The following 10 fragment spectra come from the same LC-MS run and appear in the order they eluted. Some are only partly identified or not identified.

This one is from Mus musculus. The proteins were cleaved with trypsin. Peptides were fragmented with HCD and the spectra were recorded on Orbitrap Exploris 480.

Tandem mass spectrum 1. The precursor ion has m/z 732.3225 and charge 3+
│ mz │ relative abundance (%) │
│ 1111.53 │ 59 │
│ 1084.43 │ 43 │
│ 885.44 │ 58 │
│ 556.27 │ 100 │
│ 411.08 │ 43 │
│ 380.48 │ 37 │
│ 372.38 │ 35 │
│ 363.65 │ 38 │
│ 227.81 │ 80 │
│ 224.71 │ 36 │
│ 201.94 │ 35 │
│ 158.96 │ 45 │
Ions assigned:
  556.27 y(9)++
  885.44 y(7)
  1084.43 b(10)
  1111.53 y(9)
First choice: QDHQSSQSGEPESQEKEHK
Reliability: weak
Observed mass: 2193.946 Da

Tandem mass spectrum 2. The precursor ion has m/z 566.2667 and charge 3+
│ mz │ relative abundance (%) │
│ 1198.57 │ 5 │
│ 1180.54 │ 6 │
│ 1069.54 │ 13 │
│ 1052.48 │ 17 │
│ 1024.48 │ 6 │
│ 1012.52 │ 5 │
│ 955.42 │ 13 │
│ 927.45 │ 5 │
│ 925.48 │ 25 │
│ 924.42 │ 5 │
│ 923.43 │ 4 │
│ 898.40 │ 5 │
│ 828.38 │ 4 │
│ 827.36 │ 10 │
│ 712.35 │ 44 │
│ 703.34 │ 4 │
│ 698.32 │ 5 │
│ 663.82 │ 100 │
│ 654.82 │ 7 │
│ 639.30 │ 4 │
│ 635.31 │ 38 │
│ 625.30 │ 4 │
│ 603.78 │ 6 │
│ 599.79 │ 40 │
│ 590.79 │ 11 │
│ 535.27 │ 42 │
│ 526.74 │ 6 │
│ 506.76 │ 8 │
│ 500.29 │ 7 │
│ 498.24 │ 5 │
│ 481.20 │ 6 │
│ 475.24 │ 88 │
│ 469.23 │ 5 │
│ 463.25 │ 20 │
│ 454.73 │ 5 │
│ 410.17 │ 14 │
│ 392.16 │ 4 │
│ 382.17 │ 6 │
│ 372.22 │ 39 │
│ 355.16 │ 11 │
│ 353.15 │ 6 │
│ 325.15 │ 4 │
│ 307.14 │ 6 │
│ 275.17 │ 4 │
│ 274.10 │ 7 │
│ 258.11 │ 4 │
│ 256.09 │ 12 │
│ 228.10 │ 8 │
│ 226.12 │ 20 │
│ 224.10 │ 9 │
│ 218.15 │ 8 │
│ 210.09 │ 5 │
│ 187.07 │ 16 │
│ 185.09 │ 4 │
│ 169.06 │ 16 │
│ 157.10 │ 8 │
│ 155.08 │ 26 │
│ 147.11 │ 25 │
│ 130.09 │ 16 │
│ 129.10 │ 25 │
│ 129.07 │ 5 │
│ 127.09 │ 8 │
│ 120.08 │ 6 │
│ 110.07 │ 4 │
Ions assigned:
  127.09 internal PG-CO
  129.07 internal GA
  129.10 y(1)-H2O
  130.09 y(1)-NH3
  147.11 y(1)
  155.08 internal PG
  157.10 internal SP-CO
  169.06 b(2)-H2O
  185.09 internal SP
  187.07 b(2)
  218.15 y(2)
  226.12 internal PGA
  256.09 b(3)-H2O
  258.11 internal GAE
  274.10 b(3)
  275.17 y(3)
  353.15 b(4)-H2O
  355.16 internal PGAE
  372.22 y(4)
  410.17 b(5)-H2O
  454.73 y(10)-NH3++
  463.25 y(10)++
  475.24 y(16)+++
  481.20 b(6)-H2O
  500.29 y(6)
  506.76 y(11)++
  535.27 y(12)++
  590.79 y(13)-H2O++
  599.79 y(13)++
  635.31 y(14)++
  654.82 y(15)-H2O++
  663.82 y(15)++
  703.34 y(16)-H2O++
  712.35 y(16)++
  925.48 y(10)
  1012.52 y(11)
  1069.54 y(12)
  1198.57 y(13)
First choice: EGSPGAEGSPGRDGAPGAK
Reliability: very strong
Modified residues: none | Elemental formula: C68H109N23O28 | Theoretical neutral mass: 1695.7812 Da | Bond coverage: 13 of 18 | Observed mass: 1695.778 Da | Order not shown by the fragments: E1-G2, P10-D13, G14-A15

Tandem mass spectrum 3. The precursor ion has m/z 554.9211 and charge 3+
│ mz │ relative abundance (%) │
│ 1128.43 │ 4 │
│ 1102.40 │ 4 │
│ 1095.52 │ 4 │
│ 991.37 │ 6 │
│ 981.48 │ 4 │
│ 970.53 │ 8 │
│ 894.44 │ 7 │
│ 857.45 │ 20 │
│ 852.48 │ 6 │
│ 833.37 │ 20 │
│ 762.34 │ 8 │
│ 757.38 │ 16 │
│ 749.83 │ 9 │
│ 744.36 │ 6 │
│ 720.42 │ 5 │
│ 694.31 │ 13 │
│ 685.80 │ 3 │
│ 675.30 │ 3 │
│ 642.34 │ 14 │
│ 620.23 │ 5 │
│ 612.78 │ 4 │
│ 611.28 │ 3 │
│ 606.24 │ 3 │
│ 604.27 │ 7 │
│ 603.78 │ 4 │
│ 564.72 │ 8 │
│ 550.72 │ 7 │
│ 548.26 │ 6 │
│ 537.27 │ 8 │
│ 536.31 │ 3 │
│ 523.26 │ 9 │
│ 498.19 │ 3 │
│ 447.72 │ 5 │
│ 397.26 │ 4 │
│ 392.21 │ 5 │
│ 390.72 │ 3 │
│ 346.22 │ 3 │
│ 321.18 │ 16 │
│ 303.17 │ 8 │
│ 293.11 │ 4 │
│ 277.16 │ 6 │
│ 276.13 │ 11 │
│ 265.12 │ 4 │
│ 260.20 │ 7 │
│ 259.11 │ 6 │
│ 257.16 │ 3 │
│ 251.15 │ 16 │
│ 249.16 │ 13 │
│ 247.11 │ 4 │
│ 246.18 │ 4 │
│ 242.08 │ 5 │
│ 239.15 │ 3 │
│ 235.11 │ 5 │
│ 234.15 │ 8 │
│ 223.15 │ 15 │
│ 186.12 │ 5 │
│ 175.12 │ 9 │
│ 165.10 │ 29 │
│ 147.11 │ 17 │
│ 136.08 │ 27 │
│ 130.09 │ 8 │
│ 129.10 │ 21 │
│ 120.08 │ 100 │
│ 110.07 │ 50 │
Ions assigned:
  110.07 Imm-H
  120.08 Imm-F
  129.10 y(1)-H2O
  130.09 y(1)-NH3
  136.08 Imm-Y
  147.11 y(1)
  223.15 internal HI-CO
  251.15 internal HI
  259.11 b(2)-NH3
  260.20 y(2)
  265.12 internal YE-CO
  276.13 b(2)
  293.11 internal YE
  397.26 y(3)
  447.72 y(8)++
  548.26 y(10)++
  603.78 y(11)-H2O++
  604.27 y(11)-NH3++
  612.78 y(11)++
  685.80 y(12)-NH3++
  694.31 y(12)++
  757.38 y(7)
  894.44 y(8)
  981.48 y(9)
  1095.52 y(10)
First choice: FQYENSHGSSEHIK
Reliability: very strong
Modified residues: none | Elemental formula: C72H103N21O25 | Theoretical neutral mass: 1661.7434 Da | Bond coverage: 9 of 13 | Observed mass: 1661.741 Da | Order not shown by the fragments: F1-Q2, G8-E11

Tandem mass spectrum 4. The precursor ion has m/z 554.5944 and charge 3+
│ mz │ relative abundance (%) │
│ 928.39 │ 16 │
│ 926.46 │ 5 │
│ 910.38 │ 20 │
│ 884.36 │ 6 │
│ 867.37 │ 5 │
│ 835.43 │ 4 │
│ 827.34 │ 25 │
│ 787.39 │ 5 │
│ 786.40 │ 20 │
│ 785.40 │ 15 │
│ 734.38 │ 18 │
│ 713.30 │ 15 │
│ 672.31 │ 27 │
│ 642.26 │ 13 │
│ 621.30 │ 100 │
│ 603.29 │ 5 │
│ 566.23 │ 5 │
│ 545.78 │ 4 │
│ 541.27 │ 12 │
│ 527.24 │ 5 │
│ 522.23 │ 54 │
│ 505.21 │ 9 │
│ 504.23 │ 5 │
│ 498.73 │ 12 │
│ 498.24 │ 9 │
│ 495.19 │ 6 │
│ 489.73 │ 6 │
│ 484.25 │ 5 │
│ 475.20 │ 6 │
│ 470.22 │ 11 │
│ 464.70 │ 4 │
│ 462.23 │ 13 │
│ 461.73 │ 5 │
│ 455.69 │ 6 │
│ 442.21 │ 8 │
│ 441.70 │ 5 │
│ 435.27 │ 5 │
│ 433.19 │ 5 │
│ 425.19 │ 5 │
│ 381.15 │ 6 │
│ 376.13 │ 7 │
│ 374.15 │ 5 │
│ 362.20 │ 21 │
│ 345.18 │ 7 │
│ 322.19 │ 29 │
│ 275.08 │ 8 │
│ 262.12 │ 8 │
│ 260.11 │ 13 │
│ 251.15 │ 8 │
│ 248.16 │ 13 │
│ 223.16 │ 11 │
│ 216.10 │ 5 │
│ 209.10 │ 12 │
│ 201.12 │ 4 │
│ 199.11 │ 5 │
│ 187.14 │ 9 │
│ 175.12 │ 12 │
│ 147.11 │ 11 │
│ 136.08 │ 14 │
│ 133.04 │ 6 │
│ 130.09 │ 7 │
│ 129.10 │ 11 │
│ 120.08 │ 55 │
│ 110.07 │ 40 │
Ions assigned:
  110.07 Imm-H
  120.08 Imm-F
  129.10 y(1)-H2O
  130.09 y(1)-NH3
  133.04 Imm-C(cam)
  147.11 y(1)
  209.10 internal AH
  216.10 internal NT
  248.16 y(2)
  260.11 internal VC(cam)
  262.12 b(2)
  275.08 internal C(cam)N
  345.18 y(3)-NH3
  362.20 y(3)
  374.15 internal VC(cam)N
  376.13 internal C(cam)NT
  381.15 internal AHGD
  455.69 b(9)-H2O++
  464.70 b(9)++
  470.22 b(4)
  475.20 internal VC(cam)NT
  504.23 y(4)-H2O
  505.21 y(4)-NH3
  522.23 y(4)
  527.24 b(5)
  603.29 y(5)-H2O
  621.30 y(5)
  642.26 b(6)
  713.30 b(7)
  734.38 y(6)
  827.34 b(8)
  835.43 y(7)
  910.38 b(9)-H2O
  928.39 b(9)
First choice: FNAHGDANTIVC(cam)NTK
Reliability: very strong
Modified residues: carbamidomethylation on C12 | Elemental formula: C69H108N22O24S | Theoretical neutral mass: 1660.7628 Da | Bond coverage: 12 of 14 | Observed mass: 1660.761 Da | Order not shown by the fragments: F1-N2, A3-H4

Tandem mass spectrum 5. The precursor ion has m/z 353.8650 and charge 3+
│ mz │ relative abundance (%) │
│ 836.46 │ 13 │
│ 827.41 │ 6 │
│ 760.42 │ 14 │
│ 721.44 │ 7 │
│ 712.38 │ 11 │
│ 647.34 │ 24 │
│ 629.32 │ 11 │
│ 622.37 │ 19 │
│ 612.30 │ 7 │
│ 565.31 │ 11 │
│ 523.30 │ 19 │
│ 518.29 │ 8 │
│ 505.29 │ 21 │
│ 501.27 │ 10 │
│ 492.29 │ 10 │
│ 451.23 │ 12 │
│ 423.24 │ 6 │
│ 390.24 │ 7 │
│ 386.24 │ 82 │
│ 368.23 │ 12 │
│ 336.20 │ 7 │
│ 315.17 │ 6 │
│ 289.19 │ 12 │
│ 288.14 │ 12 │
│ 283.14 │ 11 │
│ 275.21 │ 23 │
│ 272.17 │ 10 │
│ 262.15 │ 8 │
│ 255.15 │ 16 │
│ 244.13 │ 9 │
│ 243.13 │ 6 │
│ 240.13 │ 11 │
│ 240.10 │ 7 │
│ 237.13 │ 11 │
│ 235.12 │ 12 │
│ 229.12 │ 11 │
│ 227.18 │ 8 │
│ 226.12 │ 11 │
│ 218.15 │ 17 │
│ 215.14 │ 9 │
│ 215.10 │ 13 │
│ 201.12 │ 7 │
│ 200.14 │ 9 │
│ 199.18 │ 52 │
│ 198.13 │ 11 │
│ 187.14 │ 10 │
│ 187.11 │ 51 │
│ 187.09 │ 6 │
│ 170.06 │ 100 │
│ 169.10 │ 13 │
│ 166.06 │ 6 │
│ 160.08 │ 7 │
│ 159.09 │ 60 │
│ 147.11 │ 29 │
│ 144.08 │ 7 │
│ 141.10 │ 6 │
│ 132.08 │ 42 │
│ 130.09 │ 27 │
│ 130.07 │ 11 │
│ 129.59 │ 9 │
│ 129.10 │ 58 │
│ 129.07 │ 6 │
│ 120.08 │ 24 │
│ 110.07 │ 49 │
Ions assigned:
  129.10 y(1)-H2O
  129.59 y(2)-NH3++
  130.09 y(1)-NH3
  147.11 y(1)
  159.09 Imm-W
  187.11 y(3)-NH3++
  272.17 a(2)
  275.21 y(2)
  315.17 y(5)-H2O++
  390.24 y(3)
  501.27 y(4)-NH3
  518.29 y(4)
  629.32 y(5)-H2O
  647.34 y(5)
  760.42 y(6)
First choice: WLLEQDKK
Reliability: very strong
Modified residues: none | Elemental formula: C49H78N12O14 | Theoretical neutral mass: 1058.5760 Da | Bond coverage: 6 of 7 | Observed mass: 1058.573 Da | Order not shown by the fragments: W1-L2

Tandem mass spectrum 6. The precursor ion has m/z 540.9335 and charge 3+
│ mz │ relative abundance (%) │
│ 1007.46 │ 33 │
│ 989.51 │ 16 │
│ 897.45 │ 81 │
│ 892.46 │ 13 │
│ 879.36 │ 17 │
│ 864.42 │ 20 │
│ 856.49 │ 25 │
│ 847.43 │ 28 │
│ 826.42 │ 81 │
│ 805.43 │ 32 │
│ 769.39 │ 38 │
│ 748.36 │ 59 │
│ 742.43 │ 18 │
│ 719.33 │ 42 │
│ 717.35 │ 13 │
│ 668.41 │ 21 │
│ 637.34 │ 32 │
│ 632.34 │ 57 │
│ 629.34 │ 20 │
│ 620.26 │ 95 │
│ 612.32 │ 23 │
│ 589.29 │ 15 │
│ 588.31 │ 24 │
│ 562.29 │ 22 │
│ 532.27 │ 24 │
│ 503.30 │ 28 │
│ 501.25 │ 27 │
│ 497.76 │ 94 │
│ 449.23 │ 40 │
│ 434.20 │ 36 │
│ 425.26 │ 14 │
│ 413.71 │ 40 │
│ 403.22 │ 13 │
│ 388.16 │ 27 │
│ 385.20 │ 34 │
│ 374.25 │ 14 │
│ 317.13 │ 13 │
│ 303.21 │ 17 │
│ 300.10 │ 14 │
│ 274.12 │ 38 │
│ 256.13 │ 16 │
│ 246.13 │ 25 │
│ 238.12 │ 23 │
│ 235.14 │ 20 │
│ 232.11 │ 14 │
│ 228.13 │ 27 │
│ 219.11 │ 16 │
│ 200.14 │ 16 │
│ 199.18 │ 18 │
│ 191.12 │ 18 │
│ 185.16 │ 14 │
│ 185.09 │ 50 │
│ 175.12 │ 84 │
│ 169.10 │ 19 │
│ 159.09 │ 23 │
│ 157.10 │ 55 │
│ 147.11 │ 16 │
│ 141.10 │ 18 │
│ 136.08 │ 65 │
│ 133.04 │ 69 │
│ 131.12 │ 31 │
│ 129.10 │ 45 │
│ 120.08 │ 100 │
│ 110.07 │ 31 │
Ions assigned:
  133.04 Imm-C(cam)
  175.12 y(1)
  434.20 y(4)
  612.32 b(5)-NH3
  620.26 y(6)
  629.34 b(5)
  719.33 y(7)
  742.43 b(6)
  879.36 y(8)
First choice: KLC(cam)LNIC(cam)VGESGDR
Reliability: strong
Modified residues: carbamidomethylation on C3 and carbamidomethylation on C7 | Elemental formula: C65H113N21O23S2 | Theoretical neutral mass: 1619.7760 Da | Bond coverage: 6 of 13 | Observed mass: 1619.779 Da | Order not shown by the fragments: K1-N5, G9-E10, S11-D13

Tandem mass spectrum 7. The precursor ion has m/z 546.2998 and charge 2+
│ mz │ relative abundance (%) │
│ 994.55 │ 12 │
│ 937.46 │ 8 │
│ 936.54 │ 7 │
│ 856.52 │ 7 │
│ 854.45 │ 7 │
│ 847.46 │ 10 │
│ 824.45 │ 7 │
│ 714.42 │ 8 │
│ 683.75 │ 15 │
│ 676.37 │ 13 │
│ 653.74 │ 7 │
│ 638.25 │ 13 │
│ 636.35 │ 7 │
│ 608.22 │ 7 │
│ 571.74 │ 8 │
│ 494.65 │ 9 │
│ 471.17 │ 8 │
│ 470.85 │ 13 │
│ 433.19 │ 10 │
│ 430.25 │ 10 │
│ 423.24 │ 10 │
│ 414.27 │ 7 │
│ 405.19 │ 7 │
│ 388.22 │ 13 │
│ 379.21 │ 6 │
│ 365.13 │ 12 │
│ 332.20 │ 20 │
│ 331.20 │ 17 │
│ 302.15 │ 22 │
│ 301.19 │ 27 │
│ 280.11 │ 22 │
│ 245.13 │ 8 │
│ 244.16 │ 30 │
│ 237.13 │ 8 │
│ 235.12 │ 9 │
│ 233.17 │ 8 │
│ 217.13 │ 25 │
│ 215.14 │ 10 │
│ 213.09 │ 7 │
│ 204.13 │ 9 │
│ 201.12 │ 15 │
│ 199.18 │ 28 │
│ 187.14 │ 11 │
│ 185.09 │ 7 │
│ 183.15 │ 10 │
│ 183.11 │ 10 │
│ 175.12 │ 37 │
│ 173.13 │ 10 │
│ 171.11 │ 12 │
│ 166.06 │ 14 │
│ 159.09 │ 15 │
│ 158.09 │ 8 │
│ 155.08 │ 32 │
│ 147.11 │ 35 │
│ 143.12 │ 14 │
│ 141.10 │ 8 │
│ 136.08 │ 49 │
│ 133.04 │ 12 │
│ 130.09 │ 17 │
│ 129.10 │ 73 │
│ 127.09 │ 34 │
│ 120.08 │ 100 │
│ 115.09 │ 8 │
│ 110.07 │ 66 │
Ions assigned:
  120.08 Imm-F
  129.10 y(1)-H2O
  130.09 y(1)-NH3
  133.04 a(1)
  147.11 y(1)
  204.13 y(2)
  280.11 a(2)
  301.19 y(3)
  365.13 b(3)
  388.22 y(4)
First choice: C(cam)FGLLLSPGK
Reliability: very strong
Modified residues: carbamidomethylation on C1 | Elemental formula: C50H82N12O13S | Theoretical neutral mass: 1090.5845 Da | Bond coverage: 5 of 9 | Observed mass: 1090.585 Da | Order not shown by the fragments: C1-G3

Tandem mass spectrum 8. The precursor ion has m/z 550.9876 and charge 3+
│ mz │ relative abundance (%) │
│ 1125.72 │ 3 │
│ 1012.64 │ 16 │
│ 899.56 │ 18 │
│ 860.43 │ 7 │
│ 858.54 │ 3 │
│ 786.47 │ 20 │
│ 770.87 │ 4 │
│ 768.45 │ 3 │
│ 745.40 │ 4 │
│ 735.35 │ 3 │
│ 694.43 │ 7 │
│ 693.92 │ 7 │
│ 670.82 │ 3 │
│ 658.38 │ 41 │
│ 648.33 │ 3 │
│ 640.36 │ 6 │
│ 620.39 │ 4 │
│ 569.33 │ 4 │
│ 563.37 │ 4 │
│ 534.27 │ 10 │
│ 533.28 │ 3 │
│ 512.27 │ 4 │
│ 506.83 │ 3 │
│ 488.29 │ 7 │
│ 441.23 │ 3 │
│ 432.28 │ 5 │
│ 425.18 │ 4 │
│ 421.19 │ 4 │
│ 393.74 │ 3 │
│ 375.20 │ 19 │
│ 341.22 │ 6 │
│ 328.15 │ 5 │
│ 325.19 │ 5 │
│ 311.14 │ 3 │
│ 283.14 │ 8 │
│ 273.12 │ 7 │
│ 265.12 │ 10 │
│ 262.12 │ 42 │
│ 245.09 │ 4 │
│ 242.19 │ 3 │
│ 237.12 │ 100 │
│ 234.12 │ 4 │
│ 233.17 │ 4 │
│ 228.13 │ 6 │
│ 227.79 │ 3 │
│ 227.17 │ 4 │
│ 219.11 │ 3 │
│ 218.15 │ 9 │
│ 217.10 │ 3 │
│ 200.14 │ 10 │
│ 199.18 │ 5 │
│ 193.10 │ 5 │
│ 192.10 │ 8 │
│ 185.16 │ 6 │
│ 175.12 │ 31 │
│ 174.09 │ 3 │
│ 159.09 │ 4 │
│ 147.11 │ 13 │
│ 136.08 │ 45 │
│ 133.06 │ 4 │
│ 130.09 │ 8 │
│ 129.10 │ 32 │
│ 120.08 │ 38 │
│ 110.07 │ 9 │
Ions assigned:
  120.08 Imm-F
  129.10 y(1)-H2O
  130.09 y(1)-NH3
  136.08 Imm-Y
  147.11 y(1)
  199.18 internal IL-CO
  200.14 y(2)-H2O
  218.15 y(2)
  227.17 internal IL
  228.13 internal NI
  234.12 internal FN-CO
  237.12 a(2)
  242.19 internal IK
  262.12 internal FN
  265.12 b(2)
  283.14 internal YF-CO
  311.14 internal YF
  328.15 internal PET
  341.22 internal NIL
  375.20 internal FNI
  393.74 y(7)++
  425.18 internal YFN
  432.28 y(4)
  441.23 internal PETL
  488.29 b(8)-H2O++
  506.83 y(9)++
  512.27 internal PETLA
  620.39 y(11)++
  640.36 y(6)-H2O
  658.38 y(6)
  693.92 y(12)++
  694.43 y(12)++ isotope
  768.45 y(7)-H2O
  786.47 y(7)
  899.56 y(8)
  1012.64 y(9)
  1125.72 y(10)
First choice: TYFNILIKPETLAK
Reliability: very strong
Modified residues: none | Elemental formula: C79H127N17O21 | Theoretical neutral mass: 1649.9392 Da | Bond coverage: 10 of 13 | Observed mass: 1649.941 Da | Order not shown by the fragments: T1-Y2, P9-E10, T11-L12

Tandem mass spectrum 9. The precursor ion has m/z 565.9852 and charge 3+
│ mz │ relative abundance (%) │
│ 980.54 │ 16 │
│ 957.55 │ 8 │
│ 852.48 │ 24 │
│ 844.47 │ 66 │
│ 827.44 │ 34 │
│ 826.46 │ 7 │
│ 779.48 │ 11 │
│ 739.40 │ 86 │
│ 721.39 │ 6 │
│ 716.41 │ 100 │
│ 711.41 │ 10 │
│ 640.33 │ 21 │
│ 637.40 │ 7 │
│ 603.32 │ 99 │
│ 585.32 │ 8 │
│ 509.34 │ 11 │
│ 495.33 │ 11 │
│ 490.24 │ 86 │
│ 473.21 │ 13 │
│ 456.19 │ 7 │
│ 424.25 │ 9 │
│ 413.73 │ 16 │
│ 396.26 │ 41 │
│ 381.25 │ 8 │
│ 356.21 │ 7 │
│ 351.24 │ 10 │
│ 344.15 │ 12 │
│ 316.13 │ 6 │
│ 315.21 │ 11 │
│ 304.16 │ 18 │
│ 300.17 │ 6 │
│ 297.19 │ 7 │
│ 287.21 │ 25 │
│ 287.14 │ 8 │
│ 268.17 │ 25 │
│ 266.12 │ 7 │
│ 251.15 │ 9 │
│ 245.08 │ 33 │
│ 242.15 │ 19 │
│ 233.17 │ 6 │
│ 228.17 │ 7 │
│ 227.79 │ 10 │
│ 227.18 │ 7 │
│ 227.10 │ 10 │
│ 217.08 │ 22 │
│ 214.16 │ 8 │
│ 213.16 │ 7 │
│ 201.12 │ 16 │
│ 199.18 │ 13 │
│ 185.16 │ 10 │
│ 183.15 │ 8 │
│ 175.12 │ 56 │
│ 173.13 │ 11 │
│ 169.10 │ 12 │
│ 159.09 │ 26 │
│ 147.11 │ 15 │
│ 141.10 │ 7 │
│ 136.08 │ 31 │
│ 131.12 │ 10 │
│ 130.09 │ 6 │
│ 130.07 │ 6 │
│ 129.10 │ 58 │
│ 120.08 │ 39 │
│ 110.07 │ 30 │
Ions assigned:
  141.10 internal PA-CO
  159.09 Imm-W
  169.10 internal PA
  175.12 y(1)
  185.16 internal VI-CO
  199.18 internal LL-CO
  213.16 internal VI
  214.16 internal IQ-CO
  217.08 a(2)
  227.18 internal LL
  228.17 internal VK
  242.15 internal IQ
  245.08 b(2)
  268.17 internal PAV
  287.14 y(2)-NH3
  297.19 internal KPA
  300.17 internal LW
  304.16 y(2)
  316.13 internal WE
  344.15 b(3)
  381.25 internal PAVI
  396.26 internal VKPA
  413.73 y(6)-H2O++
  473.21 y(3)-NH3
  490.24 y(3)
  603.32 y(4)
  640.33 b(6)
  711.41 a(7)
  716.41 y(5)
  721.39 b(7)-H2O
  739.40 b(7)
  826.46 y(6)-H2O
  827.44 y(6)-NH3
  844.47 y(6)
  852.48 b(8)
  957.55 y(7)
  980.54 b(9)
First choice: DEVKPAVIQLLWER
Reliability: very strong
Modified residues: none | Elemental formula: C78H126N20O22 | Theoretical neutral mass: 1694.9356 Da | Bond coverage: 10 of 13 | Observed mass: 1694.934 Da | Order not shown by the fragments: D1-E2, K4-A6

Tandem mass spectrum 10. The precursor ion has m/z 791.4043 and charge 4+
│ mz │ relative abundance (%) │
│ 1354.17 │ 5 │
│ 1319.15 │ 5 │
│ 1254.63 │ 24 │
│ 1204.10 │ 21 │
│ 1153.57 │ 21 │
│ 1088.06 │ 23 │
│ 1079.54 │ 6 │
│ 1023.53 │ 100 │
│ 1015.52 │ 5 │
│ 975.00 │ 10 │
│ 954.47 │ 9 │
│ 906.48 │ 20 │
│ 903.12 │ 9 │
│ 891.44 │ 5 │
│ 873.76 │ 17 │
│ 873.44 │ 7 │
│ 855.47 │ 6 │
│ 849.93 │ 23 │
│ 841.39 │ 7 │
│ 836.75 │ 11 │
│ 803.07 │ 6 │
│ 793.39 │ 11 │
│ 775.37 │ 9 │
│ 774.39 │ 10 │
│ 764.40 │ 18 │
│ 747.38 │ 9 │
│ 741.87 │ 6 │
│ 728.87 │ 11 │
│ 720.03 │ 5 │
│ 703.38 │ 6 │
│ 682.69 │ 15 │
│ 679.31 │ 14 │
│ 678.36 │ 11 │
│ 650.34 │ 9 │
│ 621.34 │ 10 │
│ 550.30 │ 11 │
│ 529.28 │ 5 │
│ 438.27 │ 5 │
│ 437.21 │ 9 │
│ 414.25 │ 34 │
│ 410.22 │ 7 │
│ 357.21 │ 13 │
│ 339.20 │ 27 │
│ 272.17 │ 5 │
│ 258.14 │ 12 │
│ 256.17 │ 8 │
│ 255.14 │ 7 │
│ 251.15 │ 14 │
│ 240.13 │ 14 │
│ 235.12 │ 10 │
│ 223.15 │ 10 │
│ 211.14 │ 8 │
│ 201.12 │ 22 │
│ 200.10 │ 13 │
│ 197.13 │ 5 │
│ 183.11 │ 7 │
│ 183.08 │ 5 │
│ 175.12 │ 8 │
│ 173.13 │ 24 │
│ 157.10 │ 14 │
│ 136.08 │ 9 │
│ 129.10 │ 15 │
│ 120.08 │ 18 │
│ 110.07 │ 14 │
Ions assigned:
  110.07 Imm-H
  129.10 a(2)
  157.10 b(2)
  173.13 internal VT-CO
  175.12 y(1)
  183.11 internal VT-H2O
  200.10 internal AQ
  201.12 internal VT
  223.15 internal HL-CO
  235.12 internal PH
  240.13 internal AAP
  251.15 internal HL
  255.14 y(2)-NH3
  256.17 b(3)
  258.14 internal GVT
  272.17 y(2)
  339.20 b(4)-H2O
  357.21 b(4)
  414.25 y(4)
  438.27 b(5)-H2O
  529.28 y(5)
  650.34 y(17)+++
  682.69 y(18)+++
  728.87 y(13)++
  793.39 y(14)++
  803.07 b(22)+++
  836.75 y(22)+++
  849.93 y(15)++
  855.47 y(8)
  903.12 y(24)+++
  906.48 y(16)++
  975.00 y(17)++
  1023.53 y(18)++
  1079.54 y(19)-NH3++
  1088.06 y(19)++
  1153.57 y(20)++
  1204.10 b(22)++
  1254.63 y(22)++
  1354.17 y(24)++
First choice: VGVTVAQTTMEPHLLEAC(cam)VRDVLNDAAPR
Reliability: very strong
Modified residues: carbamidomethylation on C18 | Elemental formula: C134H224N40O44S2 | Theoretical neutral mass: 3161.5962 Da | Bond coverage: 19 of 28 | Observed mass: 3161.588 Da | Order not shown by the fragments: V1-G2, A6-Q7, A17-D21, L23-N24